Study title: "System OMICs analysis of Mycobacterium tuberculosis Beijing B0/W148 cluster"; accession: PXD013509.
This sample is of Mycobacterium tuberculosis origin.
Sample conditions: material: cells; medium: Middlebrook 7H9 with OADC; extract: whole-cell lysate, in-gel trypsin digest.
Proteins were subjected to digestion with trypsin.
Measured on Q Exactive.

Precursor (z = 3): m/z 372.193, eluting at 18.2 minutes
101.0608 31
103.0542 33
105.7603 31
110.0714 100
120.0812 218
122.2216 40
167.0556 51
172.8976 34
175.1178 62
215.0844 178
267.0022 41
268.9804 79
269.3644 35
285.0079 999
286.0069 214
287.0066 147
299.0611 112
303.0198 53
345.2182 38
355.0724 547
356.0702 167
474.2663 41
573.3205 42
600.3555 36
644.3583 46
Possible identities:
1. FADHAVEVAR: strong, 90%
Modifications: none; Chemical formula: C49H75N15O15; Matched intensity: 14%; Bonds covered: 3 of 9; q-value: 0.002; Order not fixed by the main ion series: F1-V6, V8-A9
Matched peaks:
- H immonium, 110.0714
- F immonium, 120.0812
- y1, 175.1178
- y3, 345.2182
- y4, 474.2663